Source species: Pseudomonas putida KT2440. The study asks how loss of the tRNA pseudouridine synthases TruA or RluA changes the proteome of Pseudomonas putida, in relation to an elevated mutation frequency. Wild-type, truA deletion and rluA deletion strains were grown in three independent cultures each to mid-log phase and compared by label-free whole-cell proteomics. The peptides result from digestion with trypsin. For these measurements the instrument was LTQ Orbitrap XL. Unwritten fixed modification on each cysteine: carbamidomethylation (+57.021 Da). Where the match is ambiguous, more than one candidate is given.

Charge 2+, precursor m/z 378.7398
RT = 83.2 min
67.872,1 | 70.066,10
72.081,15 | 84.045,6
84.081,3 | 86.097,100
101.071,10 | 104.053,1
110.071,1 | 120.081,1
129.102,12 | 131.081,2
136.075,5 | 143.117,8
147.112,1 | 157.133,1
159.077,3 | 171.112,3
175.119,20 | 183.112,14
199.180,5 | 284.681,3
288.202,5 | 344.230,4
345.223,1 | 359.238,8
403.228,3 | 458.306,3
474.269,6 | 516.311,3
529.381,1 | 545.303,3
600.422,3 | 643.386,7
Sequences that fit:
  LGAGLGLR (prob. 30%)
  IGAGLGLR (prob. 30%)
  LGAGLGIR (prob. 30%)
  LGQLLGR (prob. 10%)
Observed mass: 755.465 Da
Interpreted peaks (best match):
m/z 86.097: imm(L/I)
m/z 143.117: a2
m/z 171.112: b2
m/z 175.119: y1
m/z 288.202: y2
m/z 345.223: y3
m/z 458.306: y4
m/z 643.386: y7